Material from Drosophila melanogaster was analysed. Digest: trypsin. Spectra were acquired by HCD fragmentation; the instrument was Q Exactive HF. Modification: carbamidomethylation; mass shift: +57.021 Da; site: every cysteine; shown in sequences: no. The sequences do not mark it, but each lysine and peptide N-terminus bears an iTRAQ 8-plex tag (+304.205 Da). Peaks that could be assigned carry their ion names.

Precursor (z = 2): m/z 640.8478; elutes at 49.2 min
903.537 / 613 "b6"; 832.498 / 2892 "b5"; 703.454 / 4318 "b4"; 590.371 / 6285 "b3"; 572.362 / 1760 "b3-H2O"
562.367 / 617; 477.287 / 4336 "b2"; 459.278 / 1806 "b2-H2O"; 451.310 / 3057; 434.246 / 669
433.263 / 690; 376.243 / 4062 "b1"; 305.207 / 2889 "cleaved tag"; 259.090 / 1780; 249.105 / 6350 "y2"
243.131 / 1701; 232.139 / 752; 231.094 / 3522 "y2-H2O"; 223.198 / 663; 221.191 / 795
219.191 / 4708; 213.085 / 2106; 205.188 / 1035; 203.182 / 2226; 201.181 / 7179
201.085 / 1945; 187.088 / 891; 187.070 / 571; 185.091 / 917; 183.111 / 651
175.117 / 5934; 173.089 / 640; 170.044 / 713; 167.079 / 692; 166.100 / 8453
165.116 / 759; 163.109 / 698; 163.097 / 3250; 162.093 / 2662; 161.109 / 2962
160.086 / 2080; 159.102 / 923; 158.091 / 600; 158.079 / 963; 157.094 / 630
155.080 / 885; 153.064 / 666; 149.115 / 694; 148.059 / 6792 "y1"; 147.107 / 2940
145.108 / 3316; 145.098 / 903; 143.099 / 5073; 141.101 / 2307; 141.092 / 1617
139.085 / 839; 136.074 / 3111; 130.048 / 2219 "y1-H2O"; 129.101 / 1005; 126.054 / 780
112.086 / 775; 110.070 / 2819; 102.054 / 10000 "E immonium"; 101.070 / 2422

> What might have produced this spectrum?
ATILEAETE
Estimated confidence: firm

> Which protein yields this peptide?
GH14339p (CG30365, A9UN32), residues 461 to 469 (not unique: other genes encoding it, 1).

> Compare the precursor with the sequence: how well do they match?
The expected m/z is 640.8480, making the error -0.3 ppm.